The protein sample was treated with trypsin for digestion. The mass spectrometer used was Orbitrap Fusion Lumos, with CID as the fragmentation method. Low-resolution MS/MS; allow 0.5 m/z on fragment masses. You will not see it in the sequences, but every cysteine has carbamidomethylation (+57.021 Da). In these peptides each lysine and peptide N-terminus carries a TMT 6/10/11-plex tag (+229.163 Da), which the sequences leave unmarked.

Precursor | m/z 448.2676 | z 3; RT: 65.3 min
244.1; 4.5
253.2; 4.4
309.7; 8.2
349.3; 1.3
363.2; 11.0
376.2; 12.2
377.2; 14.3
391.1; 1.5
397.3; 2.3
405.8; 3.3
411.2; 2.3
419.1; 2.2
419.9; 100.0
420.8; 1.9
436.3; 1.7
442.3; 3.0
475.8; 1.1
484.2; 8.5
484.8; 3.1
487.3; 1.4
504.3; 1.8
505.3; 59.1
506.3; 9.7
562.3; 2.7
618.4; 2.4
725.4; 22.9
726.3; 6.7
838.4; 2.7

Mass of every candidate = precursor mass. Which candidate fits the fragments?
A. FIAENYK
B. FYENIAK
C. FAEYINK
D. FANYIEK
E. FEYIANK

The answer is D, FANYIEK. b and y ion matches: 3 for A, 3 for B, 3 for C, 11 for D and 5 for E.

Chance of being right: 99%
Marked peaks: 376.2 is y1; 505.3 is y2; 253.2 is y2 2+; 618.4 is y3; 309.7 is y3 2+; 377.2 is b1; 562.3 is b3; 725.4 is b4; 363.2 is b4 2+; 838.4 is b5; 419.9 is b5 2+; 484.2 is b6 2+ or y6 2+; 442.3 is precursor-H2O 3+; 506.3 is y2 M+1; 726.3 is b4 M+1